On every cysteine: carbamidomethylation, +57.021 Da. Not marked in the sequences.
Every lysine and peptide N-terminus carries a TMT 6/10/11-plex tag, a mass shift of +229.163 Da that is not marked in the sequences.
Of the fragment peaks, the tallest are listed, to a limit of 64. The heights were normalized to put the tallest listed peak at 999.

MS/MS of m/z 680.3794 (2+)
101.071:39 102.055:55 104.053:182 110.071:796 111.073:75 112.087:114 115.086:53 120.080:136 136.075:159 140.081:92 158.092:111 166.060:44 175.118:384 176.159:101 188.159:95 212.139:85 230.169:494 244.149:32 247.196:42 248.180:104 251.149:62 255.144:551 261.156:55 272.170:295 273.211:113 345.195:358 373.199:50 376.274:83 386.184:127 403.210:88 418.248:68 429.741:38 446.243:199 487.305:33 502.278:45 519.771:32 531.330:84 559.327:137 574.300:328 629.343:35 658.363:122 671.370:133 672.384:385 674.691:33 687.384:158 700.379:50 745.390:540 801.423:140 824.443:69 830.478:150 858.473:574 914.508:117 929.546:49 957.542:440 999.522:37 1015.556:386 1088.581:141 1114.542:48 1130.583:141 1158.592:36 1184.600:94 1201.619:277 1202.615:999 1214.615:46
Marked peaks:
175.118 y1
272.170 y2
403.210 y3
502.278 y4
672.384 y6
801.423 y7
914.508 y8
1015.556 y9
345.195 b1
446.243 b2
559.327 b3
745.390 b5
858.473 b6
957.542 b7
1088.581 b8
158.092 y1-NH3
255.144 y2-NH3
386.184 y3-NH3
418.248 a2
531.330 a3
830.478 a6
929.546 a7
671.370 precursor-H2O++
102.055 immonium E
104.053 immonium M
112.087 immonium R-NH3
230.169 intact tag
Sequences that fit:
- DTIEGIVMPR, 99%
Modified residues: only the fixed ones | Formula: C56[13C]4H103N14[15N]O18S | Calculated monoisotopic mass: 1358.7431 Da | Matched intensity: 57% | Cleavages seen: 9 of 9 | Source protein: Dicer 1 (U3MHS9) | Species: Nematostella vectensis | Precursor neutral mass: 1358.744 Da

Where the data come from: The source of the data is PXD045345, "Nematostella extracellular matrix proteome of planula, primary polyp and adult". Sample: Nematostella vectensis. Recorded for this sample: material: decellularized mesoglea (extracellular matrix). Digestion was done with trypsin. For these measurements the instrument was Q Exactive.